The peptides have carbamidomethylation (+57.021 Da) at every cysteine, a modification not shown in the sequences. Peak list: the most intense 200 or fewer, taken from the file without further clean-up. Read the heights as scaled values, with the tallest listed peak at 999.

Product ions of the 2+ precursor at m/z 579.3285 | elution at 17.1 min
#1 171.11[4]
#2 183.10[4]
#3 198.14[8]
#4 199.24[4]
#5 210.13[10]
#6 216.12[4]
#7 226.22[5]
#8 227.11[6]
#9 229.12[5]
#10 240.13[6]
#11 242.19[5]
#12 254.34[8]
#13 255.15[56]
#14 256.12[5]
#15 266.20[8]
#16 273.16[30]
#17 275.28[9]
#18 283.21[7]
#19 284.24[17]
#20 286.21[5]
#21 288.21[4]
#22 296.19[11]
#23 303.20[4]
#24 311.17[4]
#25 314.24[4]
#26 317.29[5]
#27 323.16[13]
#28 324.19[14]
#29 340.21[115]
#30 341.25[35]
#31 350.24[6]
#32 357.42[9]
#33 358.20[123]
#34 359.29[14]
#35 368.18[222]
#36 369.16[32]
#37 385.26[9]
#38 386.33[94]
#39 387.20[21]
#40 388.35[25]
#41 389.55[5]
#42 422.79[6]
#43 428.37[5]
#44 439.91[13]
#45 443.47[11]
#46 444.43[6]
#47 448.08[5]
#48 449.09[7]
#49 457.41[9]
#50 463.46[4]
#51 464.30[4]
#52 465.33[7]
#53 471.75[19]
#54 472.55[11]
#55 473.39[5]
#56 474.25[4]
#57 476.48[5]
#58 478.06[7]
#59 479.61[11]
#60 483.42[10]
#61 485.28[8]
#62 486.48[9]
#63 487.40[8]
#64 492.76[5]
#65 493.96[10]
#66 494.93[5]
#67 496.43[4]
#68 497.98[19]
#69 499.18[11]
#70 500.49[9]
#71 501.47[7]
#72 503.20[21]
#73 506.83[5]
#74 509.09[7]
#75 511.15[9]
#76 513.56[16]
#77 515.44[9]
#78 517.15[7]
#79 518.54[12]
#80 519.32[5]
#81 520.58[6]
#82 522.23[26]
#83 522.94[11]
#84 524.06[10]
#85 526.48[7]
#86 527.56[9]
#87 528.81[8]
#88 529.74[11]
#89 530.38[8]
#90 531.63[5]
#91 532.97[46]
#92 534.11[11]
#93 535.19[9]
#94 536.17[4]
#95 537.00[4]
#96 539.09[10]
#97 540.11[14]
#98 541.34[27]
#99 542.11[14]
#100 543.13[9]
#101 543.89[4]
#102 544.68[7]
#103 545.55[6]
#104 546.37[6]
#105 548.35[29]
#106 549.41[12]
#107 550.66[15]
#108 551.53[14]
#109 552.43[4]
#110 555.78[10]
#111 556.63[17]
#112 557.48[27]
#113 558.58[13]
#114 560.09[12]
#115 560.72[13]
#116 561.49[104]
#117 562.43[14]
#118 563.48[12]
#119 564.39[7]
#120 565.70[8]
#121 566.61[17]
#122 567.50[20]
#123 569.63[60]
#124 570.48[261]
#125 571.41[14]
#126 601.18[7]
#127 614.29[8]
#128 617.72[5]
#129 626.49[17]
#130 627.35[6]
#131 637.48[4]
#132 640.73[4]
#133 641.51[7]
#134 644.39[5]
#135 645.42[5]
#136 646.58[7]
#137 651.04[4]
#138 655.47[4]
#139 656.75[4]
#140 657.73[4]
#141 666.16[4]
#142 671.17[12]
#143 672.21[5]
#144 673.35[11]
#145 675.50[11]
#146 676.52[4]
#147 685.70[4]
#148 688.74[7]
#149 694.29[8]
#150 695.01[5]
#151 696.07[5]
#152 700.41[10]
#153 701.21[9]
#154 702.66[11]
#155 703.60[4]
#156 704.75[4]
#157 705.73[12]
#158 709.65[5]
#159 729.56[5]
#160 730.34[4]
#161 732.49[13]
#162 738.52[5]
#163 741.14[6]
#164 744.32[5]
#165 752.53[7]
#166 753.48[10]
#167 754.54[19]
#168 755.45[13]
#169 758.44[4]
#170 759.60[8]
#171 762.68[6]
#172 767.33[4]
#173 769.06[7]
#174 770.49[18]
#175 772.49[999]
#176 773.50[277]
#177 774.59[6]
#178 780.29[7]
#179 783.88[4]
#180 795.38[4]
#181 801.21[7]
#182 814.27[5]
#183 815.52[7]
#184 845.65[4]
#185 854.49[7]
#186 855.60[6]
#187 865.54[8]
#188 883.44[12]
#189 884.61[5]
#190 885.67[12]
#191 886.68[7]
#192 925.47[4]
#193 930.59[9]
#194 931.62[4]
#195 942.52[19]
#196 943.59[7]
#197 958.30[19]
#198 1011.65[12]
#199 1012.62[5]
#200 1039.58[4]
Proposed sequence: GGTGIPTADIKK
Confidence: confident
Competing matches: none close
Mods: none; Calculated monoisotopic mass: 1156.6452 Da; Error: -2.4 ppm; Matched intensity: 54%; Bond coverage: 4 of 11; Protein match: Probable fructose-bisphosphate aldolase (fbaA, P13243); Position in protein: 210-221; Species: Bacillus subtilis; Measured neutral mass: 1156.642 Da
Fragment annotation:
388.35 → y3
772.49 → y7
522.23 → y10²⁺
273.16 → b4
386.33 → b5
557.48 → y5-NH3
255.15 → b4-H2O
368.18 → b5-H2O
358.20 → a5
570.48 → parent-H2O²⁺
369.16 → b5-H2O+i
387.20 → b5+i
558.58 → y5-NH3+i
773.50 → y7+i

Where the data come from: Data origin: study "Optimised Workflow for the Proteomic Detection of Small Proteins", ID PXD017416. The sample comes from Bacillus subtilis subsp. subtilis str. 168. Sample details: strain: 168 trp+; material: cells (intracellular proteins); extract: Arg-C digest; method: LTQ Orbitrap Elite, CID. Fragmentation technique: CID. The fragment scans are low resolution (about ±0.5 m/z).